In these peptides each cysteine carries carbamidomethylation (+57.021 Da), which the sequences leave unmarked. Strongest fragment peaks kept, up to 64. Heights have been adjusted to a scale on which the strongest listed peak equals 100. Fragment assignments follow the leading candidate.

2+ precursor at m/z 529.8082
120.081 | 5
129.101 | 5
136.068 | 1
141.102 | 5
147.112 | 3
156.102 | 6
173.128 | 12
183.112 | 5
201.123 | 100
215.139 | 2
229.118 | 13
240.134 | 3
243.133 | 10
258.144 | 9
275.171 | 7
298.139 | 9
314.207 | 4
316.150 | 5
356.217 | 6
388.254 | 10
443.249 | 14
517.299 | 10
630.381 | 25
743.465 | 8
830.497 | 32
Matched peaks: y(1)+ = 147.11, y(2)+ = 275.17, y(3)+ = 388.25, y(4)+ = 517.30, y(5)+ = 630.38, y(6)+ = 743.47, y(7)+ = 830.50, b(2)+ = 229.12, b(3)+ = 316.15, y(1)-H2O+ = 129.10, y(2)-NH3+ = 258.14, b(3)-H2O+ = 298.14, a(2)+ = 201.12, internal LE-CO = 215.14, internal LE = 243.13, internal ISI = 314.21, internal ILE = 356.22, internal SILE = 443.25
Peptide: DISILEIQK
P(correct): 99%
Other possibilities: n/a
Modifications: none | Calculated monoisotopic mass: 1057.6019 Da | Explained intensity: 88% | From protein: Stress-70 protein, mitochondrial (HSPA9, P38646) | Cleavage: one end was not made by the enzyme

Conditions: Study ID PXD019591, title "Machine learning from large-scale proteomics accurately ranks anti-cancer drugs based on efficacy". Sample organism: Homo sapiens. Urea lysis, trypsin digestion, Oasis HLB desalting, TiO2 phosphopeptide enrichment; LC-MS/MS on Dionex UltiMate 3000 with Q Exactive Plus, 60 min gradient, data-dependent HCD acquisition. Recorded for this sample: material: cancer cell line. Protein cleavage by trypsin. The measurements were made on Q Exactive Plus.